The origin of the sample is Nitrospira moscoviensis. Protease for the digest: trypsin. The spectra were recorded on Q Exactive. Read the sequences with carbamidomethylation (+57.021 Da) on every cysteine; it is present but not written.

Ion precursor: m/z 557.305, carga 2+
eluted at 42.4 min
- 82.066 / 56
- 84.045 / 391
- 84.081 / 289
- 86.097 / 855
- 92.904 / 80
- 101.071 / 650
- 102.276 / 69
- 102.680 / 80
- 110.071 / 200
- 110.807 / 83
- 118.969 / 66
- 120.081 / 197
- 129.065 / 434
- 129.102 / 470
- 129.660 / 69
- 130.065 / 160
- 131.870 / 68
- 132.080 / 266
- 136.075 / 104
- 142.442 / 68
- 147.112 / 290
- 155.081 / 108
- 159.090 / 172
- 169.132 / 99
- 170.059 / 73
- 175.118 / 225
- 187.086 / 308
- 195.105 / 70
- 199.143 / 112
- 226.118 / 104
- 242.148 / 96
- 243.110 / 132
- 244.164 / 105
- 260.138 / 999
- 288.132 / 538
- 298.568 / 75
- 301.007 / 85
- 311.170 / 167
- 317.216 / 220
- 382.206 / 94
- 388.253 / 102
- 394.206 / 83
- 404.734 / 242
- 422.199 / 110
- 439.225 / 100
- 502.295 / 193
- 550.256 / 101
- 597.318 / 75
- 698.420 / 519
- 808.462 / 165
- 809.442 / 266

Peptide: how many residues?
It has 10 residues.

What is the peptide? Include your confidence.
TWQPVNAGLK (99%)

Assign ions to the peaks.
84.045  immonium Q-NH3
84.081  immonium K-NH3
86.097  immonium L/I
101.071  immonium Q
129.102  y1-H2O
147.112  y1
159.090  immonium W
242.148  internal-AGL
243.110  internal-NAG
260.138  a2
288.132  b2
311.170  internal-PVN
317.216  y3
382.206  internal-PVNA
388.253  y4
439.225  internal-QPVN
502.295  y5
698.420  y7
809.442  y8-NH3

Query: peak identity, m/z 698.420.
m/z: 698.420 | Ion: y7 | Description: the last 7 residues (PVNAGLK), charge 1+

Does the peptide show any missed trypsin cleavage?
None.